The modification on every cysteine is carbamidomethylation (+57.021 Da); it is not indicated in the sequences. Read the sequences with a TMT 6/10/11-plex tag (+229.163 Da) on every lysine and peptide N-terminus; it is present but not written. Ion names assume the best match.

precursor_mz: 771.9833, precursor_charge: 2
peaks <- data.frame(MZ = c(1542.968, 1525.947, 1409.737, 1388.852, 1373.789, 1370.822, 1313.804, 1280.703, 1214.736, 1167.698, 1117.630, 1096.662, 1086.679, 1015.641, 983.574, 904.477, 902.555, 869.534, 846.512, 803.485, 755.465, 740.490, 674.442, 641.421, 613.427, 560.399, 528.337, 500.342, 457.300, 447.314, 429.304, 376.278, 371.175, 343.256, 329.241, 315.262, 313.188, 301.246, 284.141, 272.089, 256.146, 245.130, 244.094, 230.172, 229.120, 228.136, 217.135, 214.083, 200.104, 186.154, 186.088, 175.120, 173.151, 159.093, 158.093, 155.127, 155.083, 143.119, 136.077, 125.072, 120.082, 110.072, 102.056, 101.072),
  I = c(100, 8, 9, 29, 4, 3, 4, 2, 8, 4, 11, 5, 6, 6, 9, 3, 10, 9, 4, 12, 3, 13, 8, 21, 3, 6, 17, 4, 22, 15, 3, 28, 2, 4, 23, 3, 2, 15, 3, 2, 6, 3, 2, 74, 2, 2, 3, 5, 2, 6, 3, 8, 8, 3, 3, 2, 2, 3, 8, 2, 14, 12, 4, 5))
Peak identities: {"y1": 376.278, "y2": 447.314, "y3": 560.399, "y4": 674.442, "y5": 803.485, "y6": 902.555, "y7": 1015.641, "y8": 1086.679, "y9": 1214.736, "b1": 329.241, "b2": 457.300, "b3": 528.337, "b4": 641.421, "b5": 740.490, "b6": 869.534, "b7": 983.574, "b8": 1096.662, "b9": 1167.698, "a1": 301.246, "a2": 429.304, "a3": 500.342, "a4": 613.427, "precursor": 1542.968, "int QAL": 313.188, "immonium Q": 101.072, "immonium E": 102.056, "cleaved tag": 230.172}
Candidate: VQALVENLAK (confidence 99%)
PTMs: only the fixed ones
Error: -1.7 ppm
Bonds covered: 9 of 9
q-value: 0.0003
Organism: Cupriavidus necator
Observed mass: 1541.952 Da
Residues whose order the peaks leave open: none

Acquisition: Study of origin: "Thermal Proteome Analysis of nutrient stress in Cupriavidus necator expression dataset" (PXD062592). The sample comes from Cupriavidus necator H16. Conditions of this sample: strain: H16; material: cells. Proteins were digested with trypsin. Mass spectrometer used: Q Exactive. The software merged each recognised isotope cluster into one peak at charge 1.